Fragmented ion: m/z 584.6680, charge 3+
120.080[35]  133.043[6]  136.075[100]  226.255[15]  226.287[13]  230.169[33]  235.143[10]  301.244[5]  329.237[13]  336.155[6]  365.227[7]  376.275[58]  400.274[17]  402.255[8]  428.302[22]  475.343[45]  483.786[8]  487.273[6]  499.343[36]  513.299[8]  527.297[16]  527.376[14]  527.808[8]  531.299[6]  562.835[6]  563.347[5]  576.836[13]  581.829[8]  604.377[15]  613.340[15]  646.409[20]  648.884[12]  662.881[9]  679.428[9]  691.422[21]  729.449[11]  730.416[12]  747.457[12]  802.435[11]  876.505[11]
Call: [TMT6plex]-VAVFTENASEVK[TMT6plex] (very strong)
Mods: a TMT 6/10/11-plex tag on the N-terminus and a TMT 6/10/11-plex tag on K12; Elemental formula: C73[13C]8H132N16[15N]2O24; Theoretical neutral mass: 1750.9871 Da; Precursor error: -2.8 ppm; Matched intensity: 48%; Backbone bonds with an ion: 10 of 11; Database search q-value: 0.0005; Source protein: Large ribosomal subunit protein uL1m (MRPL1, Q9BYD6); Precursor neutral mass: 1750.982 Da; Order taken from the database: N7-A8
Interpreted peaks:
120.080[35][F immonium]  133.043[6][unknown]  136.075[100][unknown]  226.255[15][unknown]  226.287[13][unknown]  230.169[33][tag ion]  235.143[10][unknown]  301.244[5][a1]  329.237[13][b1]  336.155[6][unknown]  365.227[7][unknown]  376.275[58][y1]  400.274[17][b2]  402.255[8][unknown]  428.302[22][unknown]  475.343[45][y2]  483.786[8][unknown]  487.273[6][unknown]  499.343[36][b3]  513.299[8][unknown]  527.297[16][unknown]  527.376[14][unknown]  527.808[8][unknown]  531.299[6][unknown]  562.835[6][unknown]  563.347[5][unknown]  576.836[13][unknown]  581.829[8][unknown]  604.377[15][y3]  613.340[15][unknown]  646.409[20][b4]  648.884[12][unknown]  662.881[9][unknown]  679.428[9][unknown]  691.422[21][y4]  729.449[11][b5-H2O]  730.416[12][unknown]  747.457[12][b5]  802.435[11][unknown]  876.505[11][b6]

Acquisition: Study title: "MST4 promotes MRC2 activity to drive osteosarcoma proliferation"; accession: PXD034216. The sample was taken from Homo sapiens. Recorded for this sample: strain: SaOS-2; material: osteosarcoma cells; tmt mix: MST4 overexpression and empty vector control, three replicates each. Proteins were cut into peptides with trypsin. Mass spectrometer: Orbitrap Fusion. Fragmentation method: HCD.